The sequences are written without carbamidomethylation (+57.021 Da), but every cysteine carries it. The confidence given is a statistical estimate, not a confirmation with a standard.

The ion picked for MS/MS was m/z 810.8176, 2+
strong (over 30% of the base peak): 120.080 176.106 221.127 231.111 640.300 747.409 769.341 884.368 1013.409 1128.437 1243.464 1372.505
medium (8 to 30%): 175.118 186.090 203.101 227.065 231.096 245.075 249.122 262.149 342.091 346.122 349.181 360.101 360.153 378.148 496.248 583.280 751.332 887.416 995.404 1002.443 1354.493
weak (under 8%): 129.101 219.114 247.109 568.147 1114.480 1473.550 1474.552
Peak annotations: y1 +R at 175.118, y2 +S at 262.149, y3 +S at 349.181, y4 +F at 496.248, y5 +S at 583.280, y6 +G at 640.300, y7 +E at 769.341, y8 +D at 884.368, y9 +E at 1013.409, y10 +D at 1128.437, y11 +D at 1243.464, y12 +E at 1372.505, y13 +T at 1473.550, b2 +FT at 249.122, y7-H2O at 751.332, y9-H2O at 995.404, y12-H2O at 1354.493, b2-H2O at 231.111, b3-H2O at 360.153, a2 at 221.127, internal TE-CO at 203.101, internal ED-H2O at 227.065, internal TE at 231.096, internal ED at 245.075, internal EDD-H2O at 342.091, internal TED at 346.122, internal EDD at 360.101, imm. F at 120.080, y13 13C at 1474.552
Top candidate: FTEDDEDEGSFSSR
Conf.: 99%
Modified residues: none
Monoisotopic mass: 1619.6223 Da
Precursor mass error: -1.0 ppm
Intensity explained: 82%
Backbone bonds with an ion: 13 of 13
From protein: ADP-ribosylation factor GTPase-activating protein 3 (ARFGAP3, A0A671VU95)
Precursor neutral mass: 1619.621 Da
Order not shown by the fragments: none

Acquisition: This one is from Sparus aurata. Experimental condition: material: skin mucus; treatment: hypoxia. The protease here was trypsin. Mass spectrometer used: Q Exactive.